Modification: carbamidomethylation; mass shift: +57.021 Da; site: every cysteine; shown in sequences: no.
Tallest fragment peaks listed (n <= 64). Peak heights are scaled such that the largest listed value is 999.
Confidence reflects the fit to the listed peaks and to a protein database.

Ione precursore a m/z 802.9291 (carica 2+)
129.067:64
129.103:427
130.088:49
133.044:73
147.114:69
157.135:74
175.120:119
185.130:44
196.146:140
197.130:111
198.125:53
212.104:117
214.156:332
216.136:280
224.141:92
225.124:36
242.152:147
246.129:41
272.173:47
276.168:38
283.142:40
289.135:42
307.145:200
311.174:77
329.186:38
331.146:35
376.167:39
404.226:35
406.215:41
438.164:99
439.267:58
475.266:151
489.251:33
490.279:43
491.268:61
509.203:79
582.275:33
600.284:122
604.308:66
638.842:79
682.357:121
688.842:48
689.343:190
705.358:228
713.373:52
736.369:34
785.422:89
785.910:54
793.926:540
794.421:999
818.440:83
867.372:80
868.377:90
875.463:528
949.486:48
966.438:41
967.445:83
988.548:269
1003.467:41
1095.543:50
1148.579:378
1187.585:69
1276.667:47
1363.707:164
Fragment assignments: 133.044: imm C(cam); 175.120: y1; 198.125: internal-SK-18; 214.156: a2; 216.136: internal-SK; 224.141: b2-18; 225.124: b2-17; 242.152: b2; 276.168: y2; 289.135: internal-KC; 311.174: b3-18; 329.186: b3; 331.146: internal-CLG; 376.167: internal-SKC; 404.226: y3; 439.267: b4-18; 475.266: y4; 489.251: internal-ISKC; 600.284: b5-17; 604.308: y5; 638.842: y11^2+; 682.357: y12^2+; 705.358: y6; 713.373: b6-17; 793.926: prec-18^2+; 794.421: prec-17^2+; 818.440: y7; 875.463: y8; 988.548: y9; 1148.579: y10; 1276.667: y11; 1363.707: y12
Proposed peptides:
1. QISKCLGLTEAQTR - firm
Theoretical neutral mass: 1603.8352 Da
Precursor error: +5.3 ppm
Explained intensity: 66%
Protein: Carbamoyl-phosphate synthase [ammonia], mitochondrial (CPS1, P31327)
Residues: 916-929
Precursor neutral mass: 1603.844 Da
Stretches of unproven order: Q1-I2

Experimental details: Derived from Homo sapiens. Conditions of this sample: method: Q Exactive, LC-MS/MS. Digest: trypsin. Fragmentation | HCD.